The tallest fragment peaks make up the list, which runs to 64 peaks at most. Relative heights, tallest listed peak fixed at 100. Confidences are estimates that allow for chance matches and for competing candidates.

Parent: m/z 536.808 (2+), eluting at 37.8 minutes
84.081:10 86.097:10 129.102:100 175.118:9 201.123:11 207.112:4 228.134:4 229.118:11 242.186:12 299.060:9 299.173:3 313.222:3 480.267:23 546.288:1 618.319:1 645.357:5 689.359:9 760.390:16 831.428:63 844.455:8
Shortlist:
1) LKAAAQSIDR: confident
Theoretical neutral mass: 1071.6037 Da; Bond coverage: 6 of 9; Source protein: Bifunctional protein PutA (putA, Q88D80); Position in protein: 18-27; Protein's organism: Pseudomonas putida; Order not fixed by the main ion series: Q6-D9
Peak annotations: 175.118 is y1; 618.319 is y5; 689.359 is y6; 760.390 is y7; 831.428 is y8; 480.267 is y9^2+; 242.186 is b2; 313.222 is b3; 201.123 is int(SI); 229.118 is int(ID); 84.081 is immonium K-NH3; 86.097 is immonium L/I

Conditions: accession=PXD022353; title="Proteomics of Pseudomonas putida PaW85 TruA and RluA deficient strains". Source species: Pseudomonas putida KT2440. Conditions of this sample: strain: PaW85 (KT2440 isogenic); material: whole cells; genotype: wild type; medium: M9 glucose + casamino acids; time: mid-log phase. enzyme=trypsin. Mass spectrometer used: LTQ Orbitrap XL.